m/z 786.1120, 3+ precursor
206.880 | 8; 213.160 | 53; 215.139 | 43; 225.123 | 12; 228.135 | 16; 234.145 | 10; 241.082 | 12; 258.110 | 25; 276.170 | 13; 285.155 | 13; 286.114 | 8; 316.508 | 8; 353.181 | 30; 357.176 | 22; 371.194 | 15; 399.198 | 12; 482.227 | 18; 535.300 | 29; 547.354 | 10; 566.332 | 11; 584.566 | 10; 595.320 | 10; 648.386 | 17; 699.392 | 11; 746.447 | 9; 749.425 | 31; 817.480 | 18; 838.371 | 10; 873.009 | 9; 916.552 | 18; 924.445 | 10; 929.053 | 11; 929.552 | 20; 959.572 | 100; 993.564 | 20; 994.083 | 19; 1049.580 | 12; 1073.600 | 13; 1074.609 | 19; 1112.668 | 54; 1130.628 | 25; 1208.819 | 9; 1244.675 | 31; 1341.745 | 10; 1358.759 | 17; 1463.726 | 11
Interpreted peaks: 234.15 y2 +SK, 547.35 y4 +K(lac)I, 746.45 y6 +AQ, 817.48 y7 +A, 916.55 y8 +V, 1112.67 y10 +PV, 929.05 y16++, 993.56 y17++ +E, 371.19 b3 +ELQ, 1244.68 b10, 225.12 b2-H2O, 353.18 b3-H2O, 482.23 b4-H2O, 595.32 b5-H2O, 215.14 a2, 357.18 internal ELN, 566.33 internal PVVAAQ, 929.55 y16++ isotope
Matches:
1. ELQELNELFKPVVAAQK(lac)ISK, 0.35
Measured neutral mass: 2355.314 Da

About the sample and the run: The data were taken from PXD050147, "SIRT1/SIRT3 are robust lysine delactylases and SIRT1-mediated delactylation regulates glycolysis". This one is from Homo sapiens. The sample: strain: HepG2; material: cells; health: hepatoblastoma; genotype: SIRT1 knockout; extract: lysine lactylation peptide enrichment (pan anti-Kla). The protein sample was treated with trypsin for digestion. Data were collected with HCD fragmentation on Q Exactive HF.